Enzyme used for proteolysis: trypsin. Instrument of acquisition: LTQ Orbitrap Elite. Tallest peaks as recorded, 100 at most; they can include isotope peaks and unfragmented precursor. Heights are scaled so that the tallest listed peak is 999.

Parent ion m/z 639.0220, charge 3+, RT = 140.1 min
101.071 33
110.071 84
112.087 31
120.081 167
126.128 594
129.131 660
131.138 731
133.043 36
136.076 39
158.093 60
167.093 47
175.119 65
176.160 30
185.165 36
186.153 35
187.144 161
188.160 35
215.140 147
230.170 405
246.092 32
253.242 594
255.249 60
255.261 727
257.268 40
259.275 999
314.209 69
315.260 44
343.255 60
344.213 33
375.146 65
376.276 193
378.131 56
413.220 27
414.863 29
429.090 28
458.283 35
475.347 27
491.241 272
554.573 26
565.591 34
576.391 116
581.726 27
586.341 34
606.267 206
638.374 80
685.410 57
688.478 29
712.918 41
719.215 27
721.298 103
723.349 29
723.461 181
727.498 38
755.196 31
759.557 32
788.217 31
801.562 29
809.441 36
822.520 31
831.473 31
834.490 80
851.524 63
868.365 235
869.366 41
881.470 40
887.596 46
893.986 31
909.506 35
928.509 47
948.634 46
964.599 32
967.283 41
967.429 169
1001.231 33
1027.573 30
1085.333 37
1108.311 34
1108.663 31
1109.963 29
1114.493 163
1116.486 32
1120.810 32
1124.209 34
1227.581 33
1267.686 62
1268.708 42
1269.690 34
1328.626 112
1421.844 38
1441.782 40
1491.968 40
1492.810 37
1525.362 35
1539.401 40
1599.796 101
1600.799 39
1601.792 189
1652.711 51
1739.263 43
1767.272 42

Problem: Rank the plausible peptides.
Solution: [TMT6plex]-K[TMT6plex]TLFVFDDVC[Carbamidomethyl]GR, 0.99

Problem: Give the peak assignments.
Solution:
immonium R-17 112.087
immonium F 120.081
reporter ion 126.128
reporter ion 129.131
reporter ion 131.138
immonium C(cam) 133.043
y1-17 158.093
y1 175.119
cleaved tag 230.170
y3-17 375.146
FDD internal 378.131
y4 491.241
y5 606.267
b2 688.478
b8^2 712.918
y6 721.298
b3 801.562
y7 868.365
y7 isotope 869.366
b4 948.634
y8 967.429
y9 1114.493
y10 1227.581
y11 1328.626

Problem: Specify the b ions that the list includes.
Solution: b2, b3, b4 and b8.